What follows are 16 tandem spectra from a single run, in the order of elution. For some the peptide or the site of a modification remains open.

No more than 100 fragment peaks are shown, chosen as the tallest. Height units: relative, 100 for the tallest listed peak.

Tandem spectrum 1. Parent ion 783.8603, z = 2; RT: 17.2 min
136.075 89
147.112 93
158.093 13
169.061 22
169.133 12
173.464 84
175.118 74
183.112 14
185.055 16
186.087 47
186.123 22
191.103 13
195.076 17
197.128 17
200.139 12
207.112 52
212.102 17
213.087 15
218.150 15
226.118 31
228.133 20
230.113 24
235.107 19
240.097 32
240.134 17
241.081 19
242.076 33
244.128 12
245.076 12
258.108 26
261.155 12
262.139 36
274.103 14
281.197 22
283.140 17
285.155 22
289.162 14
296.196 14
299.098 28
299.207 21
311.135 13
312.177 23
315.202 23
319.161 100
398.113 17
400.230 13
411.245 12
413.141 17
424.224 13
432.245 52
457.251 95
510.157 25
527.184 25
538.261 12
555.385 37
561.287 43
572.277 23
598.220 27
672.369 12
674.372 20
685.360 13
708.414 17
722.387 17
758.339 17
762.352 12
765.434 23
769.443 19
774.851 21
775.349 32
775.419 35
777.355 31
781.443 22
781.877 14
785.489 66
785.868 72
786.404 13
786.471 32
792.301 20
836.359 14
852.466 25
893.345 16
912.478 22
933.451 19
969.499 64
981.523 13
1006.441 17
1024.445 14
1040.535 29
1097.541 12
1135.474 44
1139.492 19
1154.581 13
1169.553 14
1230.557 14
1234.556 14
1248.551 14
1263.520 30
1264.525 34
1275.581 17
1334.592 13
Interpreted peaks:
y1: 147.11
b2: 185.06
b3: 242.08
y2-H2O: 244.13
y2: 262.14
b4: 299.10
y3: 319.16
b5: 413.14
y4: 432.25
b6-NH3: 510.16
b6: 527.18
y5: 561.29
b7: 598.22
y6: 674.37
prec-H2O 2+: 774.85
prec-NH3 2+: 775.35
y7: 775.42
b9: 792.30
b10: 893.35
y8: 912.48
y9: 969.50
b11: 1006.44
y10: 1040.54
b12: 1135.47
y11: 1154.58
b13-H2O: 1230.56
b13: 1248.55
Hits:
- SN(-17.03)GGNNAGHTIEIGDK: medium
Precursor neutral mass: 1565.706 Da

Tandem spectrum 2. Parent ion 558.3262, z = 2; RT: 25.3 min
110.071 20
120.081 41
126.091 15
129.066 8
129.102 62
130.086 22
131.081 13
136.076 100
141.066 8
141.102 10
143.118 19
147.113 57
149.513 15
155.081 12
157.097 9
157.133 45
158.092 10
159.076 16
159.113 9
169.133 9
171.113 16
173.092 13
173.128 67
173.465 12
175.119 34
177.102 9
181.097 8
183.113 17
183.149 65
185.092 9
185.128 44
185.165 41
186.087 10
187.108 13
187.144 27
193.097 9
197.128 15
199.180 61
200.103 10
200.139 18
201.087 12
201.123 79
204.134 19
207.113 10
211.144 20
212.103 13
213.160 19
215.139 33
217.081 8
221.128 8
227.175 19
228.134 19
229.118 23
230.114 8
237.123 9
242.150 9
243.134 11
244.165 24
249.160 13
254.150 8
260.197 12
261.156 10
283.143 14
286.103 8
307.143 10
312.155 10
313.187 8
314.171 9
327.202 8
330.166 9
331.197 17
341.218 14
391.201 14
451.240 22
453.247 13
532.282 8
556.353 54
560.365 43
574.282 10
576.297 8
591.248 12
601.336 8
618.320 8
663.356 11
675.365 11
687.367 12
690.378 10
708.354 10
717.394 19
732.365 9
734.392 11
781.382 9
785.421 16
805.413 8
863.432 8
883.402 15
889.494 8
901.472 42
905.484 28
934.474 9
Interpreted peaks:
y1-H2O: 129.10
y1-NH3: 130.09
y1: 147.11
b2: 200.10
y2: 244.17
b3: 313.19
y3-NH3: 314.17
y3: 331.20
y5: 574.28
y6: 687.37
Hits:
- QALLIDQSPK isolated at M+3: medium
Precursor neutral mass: 1114.638 Da (M+3 peak)

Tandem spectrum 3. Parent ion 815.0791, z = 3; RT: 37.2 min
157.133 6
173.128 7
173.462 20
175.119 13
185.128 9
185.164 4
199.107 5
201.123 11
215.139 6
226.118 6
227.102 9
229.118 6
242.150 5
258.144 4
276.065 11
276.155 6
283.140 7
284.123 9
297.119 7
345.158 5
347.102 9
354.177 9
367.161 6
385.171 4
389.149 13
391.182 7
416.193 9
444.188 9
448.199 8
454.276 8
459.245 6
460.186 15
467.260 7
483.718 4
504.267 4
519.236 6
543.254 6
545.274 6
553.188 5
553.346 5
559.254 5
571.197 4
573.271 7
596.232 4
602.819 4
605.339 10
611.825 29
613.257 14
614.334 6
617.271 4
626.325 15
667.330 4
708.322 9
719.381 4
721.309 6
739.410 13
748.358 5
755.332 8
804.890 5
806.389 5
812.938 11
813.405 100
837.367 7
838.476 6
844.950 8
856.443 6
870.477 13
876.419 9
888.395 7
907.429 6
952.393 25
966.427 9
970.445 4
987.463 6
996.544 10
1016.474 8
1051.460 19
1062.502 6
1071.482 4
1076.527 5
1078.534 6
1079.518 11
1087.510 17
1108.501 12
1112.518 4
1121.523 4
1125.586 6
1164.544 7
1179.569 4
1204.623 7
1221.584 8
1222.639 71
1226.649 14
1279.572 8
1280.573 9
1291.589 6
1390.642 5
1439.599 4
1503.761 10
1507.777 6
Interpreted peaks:
internal GAI: 242.15
internal GTV: 258.14
internal PQG: 283.14
internal PEG: 284.12
internal QPQ: 354.18
internal PEGT: 385.17
y4: 454.28
internal PQGAI: 467.26
y12-H2O 2+: 602.82
y12 2+: 611.83
internal PSNN(+0.98)AQ: 613.26
y6: 626.33
y7: 739.41
b8: 755.33
y8: 838.48
y17 2+: 844.95
y10: 996.54
b12: 1108.50
y11: 1125.59
y12-H2O: 1204.62
b13: 1221.58
y12: 1222.64
Hits:
- AAPSNN(+0.98)AQPQGAIPEGTVIGDGHIK: low
- AAPSN(+0.98)NAQPQGAIPEGTVIGDGHIK: very low
- AAPSNNAQ(+0.98)PQGAIPEGTVIGDGHIK: very low
Too few site-determining ions to place the modification firmly.
Precursor neutral mass: 2442.215 Da

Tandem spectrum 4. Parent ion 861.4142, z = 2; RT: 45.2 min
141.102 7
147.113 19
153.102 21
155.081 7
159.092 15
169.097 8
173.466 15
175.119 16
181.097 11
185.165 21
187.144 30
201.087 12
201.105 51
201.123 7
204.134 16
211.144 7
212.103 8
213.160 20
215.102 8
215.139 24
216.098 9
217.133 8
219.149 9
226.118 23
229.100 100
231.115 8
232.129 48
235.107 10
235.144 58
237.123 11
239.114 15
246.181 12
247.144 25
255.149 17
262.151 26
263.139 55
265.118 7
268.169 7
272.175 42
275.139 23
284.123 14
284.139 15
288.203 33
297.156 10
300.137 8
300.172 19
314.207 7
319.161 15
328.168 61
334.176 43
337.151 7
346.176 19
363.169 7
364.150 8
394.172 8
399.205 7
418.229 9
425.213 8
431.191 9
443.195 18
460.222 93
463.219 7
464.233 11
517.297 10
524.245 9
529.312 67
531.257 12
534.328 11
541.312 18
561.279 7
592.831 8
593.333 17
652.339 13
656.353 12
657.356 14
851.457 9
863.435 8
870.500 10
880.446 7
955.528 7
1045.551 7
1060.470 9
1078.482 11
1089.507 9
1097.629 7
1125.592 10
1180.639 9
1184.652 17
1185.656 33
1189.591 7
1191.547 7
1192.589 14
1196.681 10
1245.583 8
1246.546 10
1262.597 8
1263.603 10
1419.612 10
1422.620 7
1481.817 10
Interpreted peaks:
a2: 185.17
b2: 213.16
y2-NH3: 215.10
y2: 232.13
y3: 363.17
y4-NH3: 443.20
y4: 460.22
y5: 531.26
b11-H2O: 1060.47
b11: 1078.48
b13-NH3: 1245.58
b13: 1262.60
b13 13C: 1263.60
y14: 1422.62
Hits:
- IVSAGSC(+57.02)TTNSLAPMVN: fairly high
Mods: carbamidomethylation on C7; Chemical formula: C70H120N20O26S2; Theoretical neutral mass: 1720.8124 Da; Precursor neutral mass: 1720.814 Da; Stretches of unproven order: I1-V2, A4-S11, V16-N17

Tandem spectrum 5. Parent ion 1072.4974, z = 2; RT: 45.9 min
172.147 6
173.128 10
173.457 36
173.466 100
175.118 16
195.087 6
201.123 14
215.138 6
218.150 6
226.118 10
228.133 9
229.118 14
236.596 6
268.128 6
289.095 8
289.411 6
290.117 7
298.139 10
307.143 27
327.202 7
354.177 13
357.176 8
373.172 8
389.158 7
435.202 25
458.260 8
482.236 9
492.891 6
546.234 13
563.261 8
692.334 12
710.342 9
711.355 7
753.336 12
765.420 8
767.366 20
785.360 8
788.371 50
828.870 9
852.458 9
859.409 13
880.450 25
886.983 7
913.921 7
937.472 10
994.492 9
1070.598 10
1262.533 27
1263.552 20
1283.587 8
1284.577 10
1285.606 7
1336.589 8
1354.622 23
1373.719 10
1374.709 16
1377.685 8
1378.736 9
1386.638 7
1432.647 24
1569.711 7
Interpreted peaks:
internal HG: 195.09
a2: 201.12
internal PQ: 226.12
internal GIG: 228.13
b2: 229.12
internal GAC(+57.02): 289.10
y2-NH3: 290.12
b3-H2O: 298.14
y2: 307.14
internal PQQ: 354.18
b4: 373.17
y4: 435.20
internal PQQGA: 482.24
y5-NH3: 546.23
y5: 563.26
b7-H2O: 692.33
b7: 710.34
b8: 767.37
y14 2+: 785.36
y7: 788.37
y15 2+: 828.87
a9: 852.46
y8: 859.41
b9: 880.45
y17 2+: 913.92
b10: 937.47
y11: 1262.53
b12: 1283.59
b13: 1354.62
y13: 1432.65
y14: 1569.71
Hits:
- DISGLSHGIGWC(+57.02)APQQGAC(+57.02)K isolated at M+2: high
Mods: carbamidomethylation on C12 and carbamidomethylation on C19; Chemical formula: C90H140N28O29S2; Theoretical neutral mass: 2140.9782 Da; Precursor neutral mass: 2142.980 Da (M+2 peak); Stretches of unproven order: D1-I2, W11-C12, P14-Q15, G17-A18, C19-K20

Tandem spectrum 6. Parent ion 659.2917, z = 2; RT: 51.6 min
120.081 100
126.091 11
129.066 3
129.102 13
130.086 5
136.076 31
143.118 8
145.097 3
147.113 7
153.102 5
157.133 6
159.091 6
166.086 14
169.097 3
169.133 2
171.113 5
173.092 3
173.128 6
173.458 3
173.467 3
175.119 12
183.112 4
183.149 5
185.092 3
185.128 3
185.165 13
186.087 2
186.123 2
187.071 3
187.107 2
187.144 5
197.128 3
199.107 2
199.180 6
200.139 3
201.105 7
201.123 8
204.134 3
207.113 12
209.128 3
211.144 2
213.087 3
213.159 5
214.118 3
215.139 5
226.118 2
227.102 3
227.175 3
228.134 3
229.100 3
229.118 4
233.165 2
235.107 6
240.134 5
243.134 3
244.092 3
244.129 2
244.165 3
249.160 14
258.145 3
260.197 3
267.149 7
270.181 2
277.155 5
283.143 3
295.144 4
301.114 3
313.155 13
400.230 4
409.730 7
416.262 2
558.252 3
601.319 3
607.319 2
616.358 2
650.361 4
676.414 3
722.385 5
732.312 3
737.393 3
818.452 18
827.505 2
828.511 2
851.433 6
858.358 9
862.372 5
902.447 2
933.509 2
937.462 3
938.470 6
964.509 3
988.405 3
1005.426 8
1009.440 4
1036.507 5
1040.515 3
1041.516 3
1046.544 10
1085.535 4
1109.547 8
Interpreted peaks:
immonium F: 120.08
b2: 129.07
y1: 166.09
b3: 186.09
y2-H2O: 295.14
b4: 301.11
y2: 313.16
b6: 558.25
b9: 858.36
b10-NH3: 988.41
b10: 1005.43
Hits:
- AGGDKENGEFFF: fairly high
Mods: none; Chemical formula: C60H80N14O20; Theoretical neutral mass: 1316.5673 Da; Precursor neutral mass: 1316.569 Da; Stretches of unproven order: A1-G2, K5-E6, N7-E9

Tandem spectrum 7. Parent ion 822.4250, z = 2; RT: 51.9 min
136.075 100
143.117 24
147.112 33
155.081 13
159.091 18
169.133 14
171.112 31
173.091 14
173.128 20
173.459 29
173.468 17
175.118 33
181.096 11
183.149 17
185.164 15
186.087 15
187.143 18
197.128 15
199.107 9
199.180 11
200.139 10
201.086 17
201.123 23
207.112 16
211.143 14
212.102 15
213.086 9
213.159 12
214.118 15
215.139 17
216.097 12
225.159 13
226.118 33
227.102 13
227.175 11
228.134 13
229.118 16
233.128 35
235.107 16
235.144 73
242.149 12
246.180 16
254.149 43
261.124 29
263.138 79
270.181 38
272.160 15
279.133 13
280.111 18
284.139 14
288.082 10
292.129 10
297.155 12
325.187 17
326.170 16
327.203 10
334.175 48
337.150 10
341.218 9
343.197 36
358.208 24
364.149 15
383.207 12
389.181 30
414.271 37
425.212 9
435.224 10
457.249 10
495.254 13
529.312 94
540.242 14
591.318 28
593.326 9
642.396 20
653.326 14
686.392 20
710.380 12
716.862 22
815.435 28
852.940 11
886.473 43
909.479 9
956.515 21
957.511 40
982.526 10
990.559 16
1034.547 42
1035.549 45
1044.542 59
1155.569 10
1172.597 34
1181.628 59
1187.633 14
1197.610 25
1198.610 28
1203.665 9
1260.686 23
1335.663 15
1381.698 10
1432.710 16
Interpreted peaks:
immonium Y: 136.08
y1: 147.11
immonium W: 159.09
a2: 235.14
y2: 246.18
b2: 263.14
internal PQA: 297.16
internal N(+0.98)IP: 326.17
b3: 334.18
internal YAE: 364.15
internal PWV: 383.21
internal PQAQ: 425.21
y4: 529.31
internal PQAQN(+0.98): 540.24
y10 2+: 591.32
y5: 642.40
internal PQAQN(+0.98)I: 653.33
y8: 956.52
y10: 1181.63
y12: 1381.70
Hits:
- VYAEPQAQN(+0.98)IPWVK: low
- VYAEPQAQ(+0.98)NIPWVK: very low
Too few site-determining ions to place the modification firmly.
Precursor neutral mass: 1642.835 Da

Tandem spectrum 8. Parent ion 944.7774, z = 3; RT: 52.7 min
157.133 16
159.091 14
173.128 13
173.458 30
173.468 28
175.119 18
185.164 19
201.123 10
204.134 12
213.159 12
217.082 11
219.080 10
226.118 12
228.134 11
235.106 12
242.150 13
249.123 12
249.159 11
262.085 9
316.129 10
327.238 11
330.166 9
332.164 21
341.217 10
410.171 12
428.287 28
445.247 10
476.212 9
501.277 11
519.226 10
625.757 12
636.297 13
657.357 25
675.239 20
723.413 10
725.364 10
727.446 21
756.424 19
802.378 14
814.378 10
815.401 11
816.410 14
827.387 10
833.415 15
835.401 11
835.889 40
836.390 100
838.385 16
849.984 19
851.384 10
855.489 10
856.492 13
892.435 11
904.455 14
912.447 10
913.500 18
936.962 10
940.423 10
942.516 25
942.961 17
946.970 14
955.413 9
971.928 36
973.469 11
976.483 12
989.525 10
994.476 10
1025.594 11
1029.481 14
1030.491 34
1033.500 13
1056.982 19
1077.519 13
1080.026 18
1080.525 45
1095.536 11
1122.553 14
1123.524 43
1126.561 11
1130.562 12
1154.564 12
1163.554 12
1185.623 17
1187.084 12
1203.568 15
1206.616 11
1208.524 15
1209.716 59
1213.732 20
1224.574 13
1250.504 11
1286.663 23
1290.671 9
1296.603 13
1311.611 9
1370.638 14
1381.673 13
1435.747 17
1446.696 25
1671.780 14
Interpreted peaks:
y1: 175.12
y9: 912.45
y19 2+: 971.93
y21 2+: 1056.98
y11-H2O: 1122.55
y11-NH3: 1123.52
Hits:
- GYASGLAVGLPDGQM(+15.99)GNSEVGHLNMGAGR isolated at M+1: low
Precursor neutral mass: 2831.310 Da (M+1 peak)

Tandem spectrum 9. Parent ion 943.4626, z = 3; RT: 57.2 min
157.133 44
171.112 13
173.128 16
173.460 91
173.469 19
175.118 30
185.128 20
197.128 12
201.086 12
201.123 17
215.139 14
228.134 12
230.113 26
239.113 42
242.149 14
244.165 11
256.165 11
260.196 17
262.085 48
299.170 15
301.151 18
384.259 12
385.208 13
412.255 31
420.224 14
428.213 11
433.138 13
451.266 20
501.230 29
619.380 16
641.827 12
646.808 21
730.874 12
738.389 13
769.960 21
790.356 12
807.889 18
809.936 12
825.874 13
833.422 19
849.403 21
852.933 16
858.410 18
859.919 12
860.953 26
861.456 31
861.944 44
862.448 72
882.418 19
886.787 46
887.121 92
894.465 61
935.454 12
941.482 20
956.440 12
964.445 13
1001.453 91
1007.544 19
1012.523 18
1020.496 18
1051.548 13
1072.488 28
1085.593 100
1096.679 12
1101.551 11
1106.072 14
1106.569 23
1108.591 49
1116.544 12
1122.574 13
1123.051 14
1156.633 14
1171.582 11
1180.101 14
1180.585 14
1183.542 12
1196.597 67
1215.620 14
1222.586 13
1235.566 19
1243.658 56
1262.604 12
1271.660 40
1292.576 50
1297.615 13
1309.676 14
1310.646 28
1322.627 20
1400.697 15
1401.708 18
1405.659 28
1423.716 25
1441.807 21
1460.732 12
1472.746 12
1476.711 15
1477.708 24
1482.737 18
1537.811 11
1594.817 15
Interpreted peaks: none
Hits: none found
Precursor neutral mass: 2827.366 Da

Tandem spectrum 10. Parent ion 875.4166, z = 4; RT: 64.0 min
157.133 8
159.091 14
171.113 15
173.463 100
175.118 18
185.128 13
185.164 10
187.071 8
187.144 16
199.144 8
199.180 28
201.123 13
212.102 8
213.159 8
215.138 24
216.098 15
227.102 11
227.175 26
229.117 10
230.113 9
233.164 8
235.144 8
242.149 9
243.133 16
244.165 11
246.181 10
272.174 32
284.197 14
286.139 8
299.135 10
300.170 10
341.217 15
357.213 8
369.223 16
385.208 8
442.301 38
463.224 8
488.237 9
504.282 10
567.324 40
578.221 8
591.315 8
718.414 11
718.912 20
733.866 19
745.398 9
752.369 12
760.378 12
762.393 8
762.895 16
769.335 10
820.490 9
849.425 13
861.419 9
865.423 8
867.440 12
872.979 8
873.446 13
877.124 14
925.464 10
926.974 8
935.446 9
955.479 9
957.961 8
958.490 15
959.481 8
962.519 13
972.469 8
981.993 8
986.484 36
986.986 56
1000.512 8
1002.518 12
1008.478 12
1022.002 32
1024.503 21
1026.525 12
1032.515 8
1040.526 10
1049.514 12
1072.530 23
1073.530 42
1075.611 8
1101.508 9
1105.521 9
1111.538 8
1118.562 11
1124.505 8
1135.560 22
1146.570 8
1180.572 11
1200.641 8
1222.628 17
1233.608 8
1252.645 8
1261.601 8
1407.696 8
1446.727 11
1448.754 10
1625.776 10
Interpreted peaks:
b2: 171.11
y2: 246.18
b3: 284.20
b4: 341.22
y4: 442.30
b5: 504.28
y7: 820.49
y15-H2O 2+: 867.44
y17 2+: 986.48
y17 2+ 13C: 986.99
b9: 1008.48
y18 2+: 1022.00
y19-CH4SO 2+: 1040.53
y19 2+: 1072.53
Hits:
- GLIGYNNEFMSQTAGYGIM(+15.99)NHTFDSYKPVVK isolated at M+1: medium
- GLIGYNNEFMSQ(+0.98)TAGYGIM(+15.99)NHTFDSYKPVVK: very low
- GLIGYNNEFMSQTAGYGIMNH(+15.99)TFDSYKPVVK isolated at M+1: very low
Precursor neutral mass: 3497.637 Da (M+1 peak)

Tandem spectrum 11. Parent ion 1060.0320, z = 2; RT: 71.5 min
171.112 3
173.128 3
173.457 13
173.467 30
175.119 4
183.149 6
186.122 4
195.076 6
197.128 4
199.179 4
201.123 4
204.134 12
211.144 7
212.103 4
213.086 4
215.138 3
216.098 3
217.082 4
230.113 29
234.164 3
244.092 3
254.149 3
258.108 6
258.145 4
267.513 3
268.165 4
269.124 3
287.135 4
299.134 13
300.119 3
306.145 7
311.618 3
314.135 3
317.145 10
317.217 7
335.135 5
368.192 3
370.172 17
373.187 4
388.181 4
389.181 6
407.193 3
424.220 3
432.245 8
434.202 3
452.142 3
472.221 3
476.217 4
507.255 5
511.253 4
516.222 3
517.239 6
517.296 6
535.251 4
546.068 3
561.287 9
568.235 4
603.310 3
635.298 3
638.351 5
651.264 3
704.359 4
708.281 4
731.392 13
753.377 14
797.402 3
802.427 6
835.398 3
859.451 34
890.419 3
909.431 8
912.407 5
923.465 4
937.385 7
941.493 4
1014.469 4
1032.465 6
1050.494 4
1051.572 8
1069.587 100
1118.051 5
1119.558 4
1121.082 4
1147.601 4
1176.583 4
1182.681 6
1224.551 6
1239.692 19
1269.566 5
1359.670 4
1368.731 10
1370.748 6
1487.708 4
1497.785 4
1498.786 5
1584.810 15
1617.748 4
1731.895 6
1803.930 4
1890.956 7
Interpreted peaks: none
Hits: no confident match
Precursor neutral mass: 2118.049 Da

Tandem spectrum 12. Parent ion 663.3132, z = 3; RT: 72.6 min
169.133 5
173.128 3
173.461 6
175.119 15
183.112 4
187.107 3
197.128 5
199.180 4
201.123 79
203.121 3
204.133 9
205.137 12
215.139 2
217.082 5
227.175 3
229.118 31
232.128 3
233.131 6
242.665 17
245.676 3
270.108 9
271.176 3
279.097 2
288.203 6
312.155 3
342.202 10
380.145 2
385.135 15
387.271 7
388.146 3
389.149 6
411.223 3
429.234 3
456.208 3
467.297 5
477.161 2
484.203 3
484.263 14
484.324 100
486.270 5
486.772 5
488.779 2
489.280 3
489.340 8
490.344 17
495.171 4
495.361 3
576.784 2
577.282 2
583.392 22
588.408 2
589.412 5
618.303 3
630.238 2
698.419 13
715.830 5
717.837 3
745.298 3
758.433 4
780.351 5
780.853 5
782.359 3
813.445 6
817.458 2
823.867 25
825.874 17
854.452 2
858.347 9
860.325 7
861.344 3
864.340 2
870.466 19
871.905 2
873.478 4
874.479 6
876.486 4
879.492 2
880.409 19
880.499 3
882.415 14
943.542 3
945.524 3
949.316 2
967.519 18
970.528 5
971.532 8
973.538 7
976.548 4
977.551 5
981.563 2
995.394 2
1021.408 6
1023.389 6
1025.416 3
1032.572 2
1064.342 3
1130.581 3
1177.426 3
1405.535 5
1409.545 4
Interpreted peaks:
internal VP-CO: 169.13
y1: 175.12
internal VP: 197.13
internal LL-CO: 199.18
a2: 201.12
internal SE: 217.08
internal LL: 227.18
b2: 229.12
y4 2+: 242.67
internal PGD: 270.11
y2-NH3: 271.18
y2: 288.20
internal DVP: 312.16
b3: 342.20
internal SEY: 380.15
internal PGDD: 385.14
y3: 387.27
b4-H2O: 411.22
b4: 429.23
y4-NH3: 467.30
internal PGDDV: 484.20
y9 2+: 484.26
y4: 484.32
y5: 583.39
y6: 698.42
y12 2+: 715.83
y13 2+: 780.35
y13 2+ 13C: 780.85
y7: 813.45
y14 2+: 823.87
b7: 858.35
y8: 870.47
y15 2+: 880.41
y9: 967.52
b8: 1021.41
y10: 1130.58
b12: 1405.54
Hits:
- DLLSEYDYPGDDVPVIR plus a sodium ion in place of a proton (+21.982 Da), site not determined: fairly high
Precursor neutral mass: 1986.918 Da

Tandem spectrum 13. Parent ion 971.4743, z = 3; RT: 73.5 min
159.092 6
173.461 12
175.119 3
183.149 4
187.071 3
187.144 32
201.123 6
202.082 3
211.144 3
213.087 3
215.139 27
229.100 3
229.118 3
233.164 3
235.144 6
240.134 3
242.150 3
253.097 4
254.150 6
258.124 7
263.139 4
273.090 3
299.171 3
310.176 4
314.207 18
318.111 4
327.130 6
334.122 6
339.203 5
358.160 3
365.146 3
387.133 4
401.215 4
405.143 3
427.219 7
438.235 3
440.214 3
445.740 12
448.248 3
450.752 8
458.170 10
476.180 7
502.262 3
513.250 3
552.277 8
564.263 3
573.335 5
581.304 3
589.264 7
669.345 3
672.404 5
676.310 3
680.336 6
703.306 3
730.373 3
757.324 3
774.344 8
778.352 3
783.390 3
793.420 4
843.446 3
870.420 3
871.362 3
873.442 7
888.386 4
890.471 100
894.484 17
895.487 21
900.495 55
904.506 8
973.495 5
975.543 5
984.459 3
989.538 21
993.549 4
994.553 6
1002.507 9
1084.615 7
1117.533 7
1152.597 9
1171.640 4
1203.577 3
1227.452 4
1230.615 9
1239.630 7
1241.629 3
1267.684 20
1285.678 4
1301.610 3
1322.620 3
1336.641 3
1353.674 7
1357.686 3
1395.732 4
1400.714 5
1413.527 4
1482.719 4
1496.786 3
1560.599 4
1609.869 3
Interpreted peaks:
b2: 187.07
internal ALN: 299.17
y2: 310.18
b3: 318.11
internal PLQ: 339.20
internal DLE: 358.16
internal NSY: 365.15
b4-H2O: 387.13
b4: 405.14
internal PTID: 427.22
y3: 438.24
y7 2+: 445.74
b5-H2O: 458.17
b5: 476.18
y4: 552.28
internal PLQNQ: 581.30
b6: 589.26
internal PTIDLE: 669.35
y5: 680.34
b7: 703.31
b8-NH3: 757.32
b8: 774.34
y6: 793.42
b9-NH3: 871.36
y7-NH3: 873.44
b9: 888.39
y7: 890.47
y8: 989.54
y17-H2O 2+: 1002.51
y9: 1152.60
y10: 1239.63
y11-NH3: 1336.64
y11: 1353.67
y12: 1482.72
Hits:
- DAMSALNANPTIDLENSYVPLQNQYK isolated at M+3: high
Mods: none; Chemical formula: C126H197N33O44S; Theoretical neutral mass: 2908.3913 Da; Precursor neutral mass: 2911.401 Da (M+3 peak); Stretches of unproven order: D1-A2, P10-L14, Y25-K26

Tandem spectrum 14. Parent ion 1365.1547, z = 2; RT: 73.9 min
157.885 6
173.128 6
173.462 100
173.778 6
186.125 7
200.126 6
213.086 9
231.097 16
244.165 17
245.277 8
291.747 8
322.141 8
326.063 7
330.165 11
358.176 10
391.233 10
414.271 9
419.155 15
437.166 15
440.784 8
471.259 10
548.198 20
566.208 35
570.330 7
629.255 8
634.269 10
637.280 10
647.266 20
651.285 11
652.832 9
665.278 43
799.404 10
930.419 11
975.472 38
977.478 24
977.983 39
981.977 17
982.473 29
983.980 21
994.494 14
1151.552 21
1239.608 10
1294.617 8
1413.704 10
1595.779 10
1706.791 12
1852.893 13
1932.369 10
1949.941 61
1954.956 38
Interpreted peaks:
y2: 244.17
internal GYT: 322.14
internal TEV: 330.17
internal PPY: 358.18
y3: 391.23
b4-H2O: 419.16
b4: 437.17
internal IPPY: 471.26
b5-H2O: 548.20
b5: 566.21
internal PPYLV: 570.33
a6: 637.28
b6-H2O: 647.27
b6: 665.28
y18 2+: 975.47
y11: 1151.55
y17: 1852.89
y18: 1949.94
Hits:
- DGYTEVIPPYLVNDASMQGTGQFPK isolated at M+2: fairly high
Mods: none; Chemical formula: C122H183N29O40S; Theoretical neutral mass: 2726.2898 Da; Precursor neutral mass: 2728.295 Da (M+2 peak); Stretches of unproven order: D1-T4, P9-D14, A15-Q22, P24-K25

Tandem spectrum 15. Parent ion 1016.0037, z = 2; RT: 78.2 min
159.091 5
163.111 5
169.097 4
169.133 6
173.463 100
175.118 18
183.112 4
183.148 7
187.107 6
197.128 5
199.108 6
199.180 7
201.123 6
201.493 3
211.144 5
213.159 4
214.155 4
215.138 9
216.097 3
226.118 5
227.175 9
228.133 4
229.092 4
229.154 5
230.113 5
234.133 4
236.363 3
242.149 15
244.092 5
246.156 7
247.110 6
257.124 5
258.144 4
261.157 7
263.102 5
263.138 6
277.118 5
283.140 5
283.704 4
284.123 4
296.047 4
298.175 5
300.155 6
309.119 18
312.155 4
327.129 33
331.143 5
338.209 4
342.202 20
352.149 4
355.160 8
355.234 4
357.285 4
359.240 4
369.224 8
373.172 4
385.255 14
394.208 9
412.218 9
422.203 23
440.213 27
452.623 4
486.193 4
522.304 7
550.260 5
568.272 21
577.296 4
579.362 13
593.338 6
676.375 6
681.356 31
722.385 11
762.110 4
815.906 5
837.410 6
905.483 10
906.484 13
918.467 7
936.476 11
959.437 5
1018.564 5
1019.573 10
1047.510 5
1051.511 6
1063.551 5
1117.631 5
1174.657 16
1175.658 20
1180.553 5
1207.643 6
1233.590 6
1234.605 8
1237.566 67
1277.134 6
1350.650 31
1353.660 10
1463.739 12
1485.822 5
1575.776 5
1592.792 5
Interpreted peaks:
y1: 175.12
y2: 246.16
internal IGE: 300.16
b4-H2O: 309.12
b4: 327.13
internal LQL: 355.23
y3: 359.24
a5: 412.22
b5-H2O: 422.20
b5: 440.21
y4: 522.30
b6-H2O: 550.26
b6: 568.27
y5: 593.34
b7: 681.36
y6: 722.39
y7: 837.41
y8-H2O: 918.47
y8: 936.48
y9: 1051.51
y10: 1180.55
y11: 1237.57
y12: 1350.65
y13: 1463.74
Hits:
- AN(-17.03)GTLQLIGEDVDEAYLAR: medium
Precursor neutral mass: 2029.993 Da

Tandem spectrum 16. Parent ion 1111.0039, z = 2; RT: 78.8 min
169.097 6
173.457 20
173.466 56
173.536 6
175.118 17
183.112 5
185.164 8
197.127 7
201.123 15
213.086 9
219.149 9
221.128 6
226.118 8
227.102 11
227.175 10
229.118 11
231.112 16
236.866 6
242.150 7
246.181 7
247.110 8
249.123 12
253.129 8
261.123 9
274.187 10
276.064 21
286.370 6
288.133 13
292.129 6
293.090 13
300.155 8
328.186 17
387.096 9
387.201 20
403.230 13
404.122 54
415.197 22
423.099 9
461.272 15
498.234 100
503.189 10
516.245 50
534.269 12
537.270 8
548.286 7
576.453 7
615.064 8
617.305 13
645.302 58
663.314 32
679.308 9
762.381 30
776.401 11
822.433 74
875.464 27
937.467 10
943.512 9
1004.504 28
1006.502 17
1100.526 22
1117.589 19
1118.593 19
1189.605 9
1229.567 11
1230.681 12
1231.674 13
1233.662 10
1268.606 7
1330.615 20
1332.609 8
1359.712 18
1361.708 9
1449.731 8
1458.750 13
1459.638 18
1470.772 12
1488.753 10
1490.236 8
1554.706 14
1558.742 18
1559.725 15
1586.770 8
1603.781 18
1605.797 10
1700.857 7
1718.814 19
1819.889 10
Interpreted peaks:
y1: 175.12
y2: 274.19
b2: 276.06
b3-NH3: 387.10
y3: 403.23
b3: 404.12
b4: 503.19
y5: 679.31
y12: 1488.75
y13-NH3: 1586.77
y13: 1603.78
y14: 1718.81
Hits:
- C(+57.02)DQVDDP(+15.99)ELLELVEM(+15.99)EVR: very low
Precursor neutral mass: 2219.993 Da

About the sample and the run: The protease used was trypsin. Fragmentation: HCD; instrument: Orbitrap Fusion.